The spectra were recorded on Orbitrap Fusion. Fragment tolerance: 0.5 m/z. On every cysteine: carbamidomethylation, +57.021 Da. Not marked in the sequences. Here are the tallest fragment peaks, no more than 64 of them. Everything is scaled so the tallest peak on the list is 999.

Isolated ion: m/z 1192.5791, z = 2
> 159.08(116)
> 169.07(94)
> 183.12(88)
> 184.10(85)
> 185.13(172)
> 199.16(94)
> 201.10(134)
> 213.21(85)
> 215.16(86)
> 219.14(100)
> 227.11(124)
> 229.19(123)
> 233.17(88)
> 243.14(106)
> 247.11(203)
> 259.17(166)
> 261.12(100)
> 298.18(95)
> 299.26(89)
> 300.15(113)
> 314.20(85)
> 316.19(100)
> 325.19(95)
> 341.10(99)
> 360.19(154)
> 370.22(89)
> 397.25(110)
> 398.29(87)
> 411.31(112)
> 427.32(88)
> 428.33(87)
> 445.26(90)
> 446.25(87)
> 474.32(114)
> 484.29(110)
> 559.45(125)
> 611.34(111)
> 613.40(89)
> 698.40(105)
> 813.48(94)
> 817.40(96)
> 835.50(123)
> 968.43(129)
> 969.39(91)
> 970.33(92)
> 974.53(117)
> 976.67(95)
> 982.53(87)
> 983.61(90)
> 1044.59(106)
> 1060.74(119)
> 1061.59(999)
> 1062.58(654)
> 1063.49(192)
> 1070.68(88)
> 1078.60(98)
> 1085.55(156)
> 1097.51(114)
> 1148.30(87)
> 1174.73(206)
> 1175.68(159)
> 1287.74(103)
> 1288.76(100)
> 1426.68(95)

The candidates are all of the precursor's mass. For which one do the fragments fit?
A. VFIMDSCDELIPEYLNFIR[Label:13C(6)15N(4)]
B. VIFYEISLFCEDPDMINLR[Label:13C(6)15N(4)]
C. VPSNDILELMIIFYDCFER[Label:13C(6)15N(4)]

Select A (VFIMDSCDELIPEYLNFIR[Label:13C(6)15N(4)]).

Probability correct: 99%
Annotated peaks: 185.13 y1, 219.14 a2, 229.19 b2-H2O, 247.11 b2, 298.18 y2, 360.19 b3, 427.32 y3-H2O, 445.26 y3, 559.45 y4, 817.40 y6-H2O, 835.50 y6, 968.43 b8, 969.39 b8 isotope, 1044.59 y8-NH3, 1061.59 y8, 1062.58 y8 isotope, 1097.51 b9, 1174.73 y9, 1175.68 y9 isotope, 1287.74 y10, 1288.76 y10 isotope